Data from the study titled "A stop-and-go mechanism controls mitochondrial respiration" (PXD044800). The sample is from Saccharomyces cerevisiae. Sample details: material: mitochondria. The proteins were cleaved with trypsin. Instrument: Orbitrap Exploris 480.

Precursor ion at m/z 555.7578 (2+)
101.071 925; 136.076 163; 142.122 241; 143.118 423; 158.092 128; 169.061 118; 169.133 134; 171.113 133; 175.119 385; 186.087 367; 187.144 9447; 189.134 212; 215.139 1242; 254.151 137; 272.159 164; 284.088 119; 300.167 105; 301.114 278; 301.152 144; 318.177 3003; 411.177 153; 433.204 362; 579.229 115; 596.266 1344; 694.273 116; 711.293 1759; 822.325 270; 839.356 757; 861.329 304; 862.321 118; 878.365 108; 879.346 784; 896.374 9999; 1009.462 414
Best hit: TLGQDYDE[+14.0157]R
Reliability: probable
Monoisotopic mass: 1109.4989 Da; Error: +1.9 ppm; Intensity explained: 96%; Source protein: Prohibitin-2 (PHB2, P50085); Species: Saccharomyces cerevisiae; Precursor neutral mass: 1109.501 Da
Interpreted peaks:
| m/z | ion |
|---|---|
| 896.374 | y7 |
| 187.144 | a2 |
| 318.177 | y2 |
| 711.293 | y5 |
| 596.266 | y4 |
| 215.139 | b2 |
| 101.071 | imm Q |
| 879.346 | y7-NH3 |
| 839.356 | y6 |
| 143.118 | internal LG-CO |
| 1009.462 | y8 |
| 175.119 | y1 |
| 186.087 | internal GQ |
| 433.204 | y3 |
| 301.114 | internal GQD |
| 822.325 | y6-NH3 |
| 272.159 | b3 |
| 136.076 | imm Y |
| 411.177 | y6-H2O^2 |
| 301.152 | y2-NH3 |
| 254.151 | b3-H2O |
| 171.113 | internal LG |
| 158.092 | y1-NH3 |
| 694.273 | y5-NH3 |
| 878.365 | y7-H2O |
| 300.167 | y2-H2O |